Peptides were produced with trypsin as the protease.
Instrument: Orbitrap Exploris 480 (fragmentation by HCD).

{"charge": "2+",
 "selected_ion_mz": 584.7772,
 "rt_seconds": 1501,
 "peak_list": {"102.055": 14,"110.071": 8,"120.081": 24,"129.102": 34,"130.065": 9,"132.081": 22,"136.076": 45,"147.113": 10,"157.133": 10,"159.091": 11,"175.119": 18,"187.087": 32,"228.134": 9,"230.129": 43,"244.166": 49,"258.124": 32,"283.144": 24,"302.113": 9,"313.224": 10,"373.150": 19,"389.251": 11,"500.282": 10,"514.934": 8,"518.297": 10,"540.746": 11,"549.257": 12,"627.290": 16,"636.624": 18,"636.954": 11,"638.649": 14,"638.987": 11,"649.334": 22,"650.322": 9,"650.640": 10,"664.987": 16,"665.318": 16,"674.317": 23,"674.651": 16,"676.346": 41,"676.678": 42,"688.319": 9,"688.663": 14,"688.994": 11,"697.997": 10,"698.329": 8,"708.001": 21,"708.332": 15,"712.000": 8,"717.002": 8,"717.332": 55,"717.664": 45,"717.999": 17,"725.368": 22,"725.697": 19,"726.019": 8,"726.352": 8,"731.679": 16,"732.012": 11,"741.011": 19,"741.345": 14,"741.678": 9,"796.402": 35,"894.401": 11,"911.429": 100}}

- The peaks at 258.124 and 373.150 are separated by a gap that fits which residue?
  The residue matching the gap of 115.026 is aspartate (D), residue mass 115.027.

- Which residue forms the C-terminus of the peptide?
  Residue: lysine (K).

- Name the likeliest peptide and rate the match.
  AWDFMENKK (prob. 99%)

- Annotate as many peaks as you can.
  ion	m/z
y7	911.429
a2	230.129
y6	796.402
y1-H2O	129.102
b2	258.124
imm F	120.081
y5	649.334
b3	373.150
imm E	102.055
y8++	549.257
y3	389.251
imm W	159.091
y8-NH3++	540.746
y7-NH3	894.401
y4-H2O	500.282
y1	147.113
y4	518.297

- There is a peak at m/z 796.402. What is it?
  m/z 796.402 is assigned as y6, that is, the last 6 residues (FMENKK), charge 1+.

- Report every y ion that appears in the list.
  y1, y3, y4, y5, y6, y7 and y8.

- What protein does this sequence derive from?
  Glycoside hydrolase family 2 sugar binding (Amuc_0539, B2UP07), residues 698 to 706.

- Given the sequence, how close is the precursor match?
  The calculated value is m/z 584.7764, and the resulting error is +1.3 ppm.